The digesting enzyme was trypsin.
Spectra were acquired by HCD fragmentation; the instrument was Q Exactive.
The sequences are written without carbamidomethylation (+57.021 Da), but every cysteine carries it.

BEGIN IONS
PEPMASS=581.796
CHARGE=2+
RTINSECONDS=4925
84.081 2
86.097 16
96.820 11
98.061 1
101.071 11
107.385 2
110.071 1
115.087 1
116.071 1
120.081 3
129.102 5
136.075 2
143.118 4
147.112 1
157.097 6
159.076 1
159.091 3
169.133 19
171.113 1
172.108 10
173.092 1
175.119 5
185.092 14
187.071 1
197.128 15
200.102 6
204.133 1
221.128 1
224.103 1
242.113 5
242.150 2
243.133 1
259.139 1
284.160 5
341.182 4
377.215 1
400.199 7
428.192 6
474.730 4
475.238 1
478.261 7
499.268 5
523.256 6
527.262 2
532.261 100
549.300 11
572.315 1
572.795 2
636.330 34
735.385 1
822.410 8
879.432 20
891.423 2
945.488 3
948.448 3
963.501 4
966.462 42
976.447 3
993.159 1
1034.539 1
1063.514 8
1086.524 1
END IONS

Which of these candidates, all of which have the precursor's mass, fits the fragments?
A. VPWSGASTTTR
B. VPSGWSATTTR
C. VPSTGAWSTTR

Answer: B
Matched ions (b and y): 9 for A, 14 for B and 8 for C.

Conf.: very high
Labelled peaks: {"y1": 175.12, "y3": 377.22, "y4": 478.26, "y5": 549.30, "y6": 636.33, "y7": 822.41, "y8": 879.43, "y9": 966.46, "y10": 1063.51, "y10^2": 532.26, "b2": 197.13, "b3": 284.16, "b4": 341.18, "b5": 527.26, "y2-NH3": 259.14, "y9-H2O": 948.45, "y9-H2O^2": 474.73, "y10-H2O^2": 523.26, "a2": 169.13, "a5": 499.27, "precursor-H2O^2": 572.80, "internal PS-CO": 157.10, "internal SA": 159.08, "internal AT": 173.09, "internal PS": 185.09, "internal PSG-H2O": 224.10, "internal PSG": 242.11, "internal PSGW": 428.19, "W immonium": 159.09}